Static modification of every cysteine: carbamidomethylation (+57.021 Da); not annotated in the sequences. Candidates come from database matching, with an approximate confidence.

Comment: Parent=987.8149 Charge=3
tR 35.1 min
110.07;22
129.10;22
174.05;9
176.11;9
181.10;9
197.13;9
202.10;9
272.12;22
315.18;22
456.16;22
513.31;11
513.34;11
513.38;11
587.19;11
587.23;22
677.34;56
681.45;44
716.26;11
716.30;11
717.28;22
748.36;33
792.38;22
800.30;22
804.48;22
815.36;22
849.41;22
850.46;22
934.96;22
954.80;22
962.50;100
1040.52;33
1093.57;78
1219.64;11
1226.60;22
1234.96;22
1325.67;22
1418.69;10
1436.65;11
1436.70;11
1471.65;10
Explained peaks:
677.34: y6+
748.36: y7+ +A
849.41: y8+ +T
962.50: y9+ +L
1093.57: y10+ +M
1436.70: y13+ +DDL
1040.52: b9+
1226.60: b11+ +EG
1325.67: b12+ +V
934.96: b17++
315.18: y3-H2O+
1418.69: y13-H2O+
110.07: imm. H
Proposed peptide: LSLHEPYTVEGVEADDLMLTACLAASR
Assignment confidence: 90%
Formula: C127H205N33O44S2 | Calculated monoisotopic mass: 2960.4260 Da | Explained intensity: 50% | Bond coverage: 9 of 26 | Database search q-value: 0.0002 | Measured neutral mass: 2960.423 Da | Order taken from the database: L1-V9, E10-G11, E13-A14, D15-L17, C22-R27

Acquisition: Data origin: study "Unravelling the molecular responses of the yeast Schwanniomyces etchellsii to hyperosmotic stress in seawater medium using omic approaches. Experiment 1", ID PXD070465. The sample was digested using trypsin. Analysis was carried out on TripleTOF 6600+.